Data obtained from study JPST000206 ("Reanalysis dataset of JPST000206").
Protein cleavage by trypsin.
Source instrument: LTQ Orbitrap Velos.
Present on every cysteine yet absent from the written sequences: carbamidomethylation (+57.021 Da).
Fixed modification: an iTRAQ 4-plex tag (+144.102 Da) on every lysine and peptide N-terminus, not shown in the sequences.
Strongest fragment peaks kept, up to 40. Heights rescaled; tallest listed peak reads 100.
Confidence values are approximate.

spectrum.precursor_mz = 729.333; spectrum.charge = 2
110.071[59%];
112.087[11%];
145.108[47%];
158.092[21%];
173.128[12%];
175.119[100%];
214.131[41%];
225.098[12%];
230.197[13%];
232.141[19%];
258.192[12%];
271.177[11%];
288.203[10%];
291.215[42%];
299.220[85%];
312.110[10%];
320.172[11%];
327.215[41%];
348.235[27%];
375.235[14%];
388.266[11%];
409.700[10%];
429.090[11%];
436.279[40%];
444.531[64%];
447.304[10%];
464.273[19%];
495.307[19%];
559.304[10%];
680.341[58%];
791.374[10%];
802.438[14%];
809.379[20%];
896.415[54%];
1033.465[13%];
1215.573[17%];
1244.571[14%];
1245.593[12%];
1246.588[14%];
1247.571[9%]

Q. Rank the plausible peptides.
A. S[+79.9663]LHSESSMSLR
Confidence in the match: 0.99

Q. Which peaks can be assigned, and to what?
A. [(175.12, "y1+"), (288.20, "y2+"), (375.24, "y3+"), (680.34, "y6+"), (809.38, "y7+"), (896.42, "y8+"), (1033.47, "y9+"), (312.11, "b1+"), (158.09, "y1-NH3+"), (271.18, "y2-NH3+"), (791.37, "y7-H2O+"), (327.22, "b2-H3PO4+"), (464.27, "b3-H3PO4+"), (225.10, "int HS"), (110.07, "Imm-H"), (112.09, "Imm-R-NH3"), (145.11, "cleaved tag")]

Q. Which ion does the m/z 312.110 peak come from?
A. For m/z 312.110, the assignment is b1+: the first residue (S), charge 1+.

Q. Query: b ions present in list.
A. b1.

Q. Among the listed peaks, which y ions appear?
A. y1, y2, y3, y6, y7, y8 and y9.